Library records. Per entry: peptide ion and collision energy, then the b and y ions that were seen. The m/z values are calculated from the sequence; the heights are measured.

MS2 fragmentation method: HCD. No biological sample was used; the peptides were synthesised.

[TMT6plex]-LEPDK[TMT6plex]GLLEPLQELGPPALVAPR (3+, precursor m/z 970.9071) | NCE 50
172.108: 10 <y3^2+>
175.119: 440 <y1>
272.172: 450 <y2>
343.209: 250 <y3>
343.254: 840 <b1>
410.756: 10 <y8^2+>
442.277: 150 <y4>
472.297: 1000 <b2>
549.832: 310 <b6^2+>
555.361: 140 <y5>
569.350: 60 <b3>
606.374: 380 <b7^2+>
626.398: 130 <y6>
662.916: 150 <b8^2+>
684.377: 540 <b4>
723.451: 200 <y7>
727.437: 220 <b9^2+>
775.963: 80 <b10^2+>
820.504: 190 <y8>
832.505: 20 <b11^2+>
877.525: 220 <y9>
896.535: 20 <b12^2+>
990.609: 140 <y10>
1041.635: 30 <b5>
1098.656: 60 <b6>
1119.652: 50 <y11>
1211.740: 40 <b7>
1247.711: 20 <y12>
1324.824: 10 <b8>
1360.795: 20 <y13>
1453.867: 20 <b9>
1457.848: 60 <y14>

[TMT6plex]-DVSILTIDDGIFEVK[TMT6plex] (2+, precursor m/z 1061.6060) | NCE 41
345.197: 910 <b1>
376.276: 570 <y1>
444.266: 430 <b2>
475.344: 370 <y2>
531.298: 1000 <b3>
604.387: 170 <y3>
644.382: 460 <b4>
751.455: 220 <y4>
757.466: 320 <b5>
858.513: 140 <b6>
864.539: 20 <y5>
921.561: 150 <y6>
971.597: 20 <b7>
1036.588: 60 <y7>
1086.624: 40 <b8>
1151.615: 30 <y8>
1201.651: 50 <b9>
1258.673: 50 <b10>
1365.746: 20 <y10>

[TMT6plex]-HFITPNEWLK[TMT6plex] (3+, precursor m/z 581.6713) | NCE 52
257.652: 30 <b2^2+>
367.229: 1000 <b1>
376.276: 520 <y1>
489.360: 350 <y2>
514.298: 540 <b2>
627.382: 130 <b3>
675.439: 50 <y3>
728.429: 30 <b4>

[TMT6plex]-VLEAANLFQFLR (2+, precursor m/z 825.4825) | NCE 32
175.119: 410 <y1>
288.203: 50 <y2>
329.239: 1000 <b1>
435.271: 60 <y3>
442.323: 420 <b2>
563.330: 60 <y4>
571.365: 500 <b3>
642.402: 240 <b4>
710.398: 100 <y5>
713.440: 180 <b5>
823.482: 60 <y6>
827.482: 270 <b6>
937.525: 120 <y7>
940.567: 260 <b7>
1008.562: 170 <y8>
1079.600: 320 <y9>
1087.635: 140 <b8>
1208.642: 270 <y10>
1215.693: 100 <b9>
1321.726: 570 <y11>
1362.762: 60 <b10>
1475.846: 80 <b11>

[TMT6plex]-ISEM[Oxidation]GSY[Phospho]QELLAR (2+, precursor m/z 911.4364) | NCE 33
175.119: 680 <y1>
246.156: 300 <y2>
343.254: 1000 <b1>
359.240: 270 <y3>
430.286: 340 <b2>
472.324: 420 <y4>
559.329: 520 <b3>
601.367: 40 <y5>
706.364: 190 <b4>
729.425: 80 <y6>
763.386: 60 <b5>
850.418: 80 <b6>
972.455: 70 <y7>
1059.487: 60 <y8>
1093.447: 60 <b7>
1116.509: 370 <y9>
1221.506: 50 <b8>
1263.544: 70 <y10>
1350.549: 110 <b9>
1392.587: 40 <y11>
1463.633: 80 <b10>
1479.619: 210 <y12>
1576.717: 50 <b11>
1647.754: 100 <b12>

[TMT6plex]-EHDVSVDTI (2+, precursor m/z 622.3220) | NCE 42
132.102: 103 <y1>
233.150: 167 <y2>
355.687: 231 <b4^2+>
359.213: 244 <b1>
399.203: 282 <b5^2+>
496.272: 256 <b2>
506.251: 38 <b7^2+>
611.299: 1000 <b3>
710.367: 205 <b4>
797.399: 192 <b5>
896.468: 13 <b6>
1011.494: 64 <b7>

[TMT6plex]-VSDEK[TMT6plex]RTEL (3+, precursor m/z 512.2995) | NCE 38
132.102: 80 <y1>
261.145: 20 <y2>
329.239: 160 <b1>
362.192: 20 <y3>
438.279: 520 <y5^2+>
502.801: 930 <y6^2+>
509.303: 360 <b5^2+>
531.298: 1000 <b3>
560.314: 20 <y7^2+>
603.830: 250 <y8^2+>
660.340: 250 <b4>

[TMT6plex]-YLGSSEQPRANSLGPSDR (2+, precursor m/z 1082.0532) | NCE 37
175.119: 846 <y1>
290.146: 38 <y2>
393.234: 461 <b1>
474.231: 115 <y4>
506.318: 231 <b2>
531.252: 115 <y5>
563.339: 115 <b3>
644.336: 77 <y6>
649.334: 154 <y12^2+>
650.371: 115 <b4>
731.368: 77 <y7>
737.403: 77 <b5>
757.371: 38 <y14^2+>
816.931: 38 <b13^2+>
829.398: 77 <y16^2+>
845.411: 115 <y8>
866.446: 269 <b6>
885.940: 77 <y17^2+>
916.448: 115 <y9>
994.504: 461 <b7>
994.997: 1000 <b17^2+>
1247.658: 38 <b9>
1988.988: 115 <b17>

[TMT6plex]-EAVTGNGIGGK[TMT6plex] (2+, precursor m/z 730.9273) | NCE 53
359.213: 1000 <b1>
376.276: 80 <y1>
430.250: 620 <b2>
433.297: 50 <y2>
490.319: 130 <y3>
529.318: 170 <b3>
603.403: 20 <y4>
630.366: 50 <b4>
660.424: 20 <y5>
687.387: 40 <b5>
774.467: 10 <y6>
801.430: 40 <b6>
858.452: 30 <b7>
932.536: 10 <y8>

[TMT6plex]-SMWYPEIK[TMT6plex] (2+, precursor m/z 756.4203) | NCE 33
317.202: 350 <b1>
358.231: 20 <y4^2+>
376.276: 470 <y1>
448.243: 540 <b2>
489.360: 290 <y2>
618.402: 50 <y3>
634.322: 550 <b3>
715.455: 1000 <y4>
797.385: 470 <b4>
878.518: 200 <y5>
1023.481: 80 <b6>
1064.598: 70 <y6>
1136.565: 40 <b7>
1195.638: 30 <y7>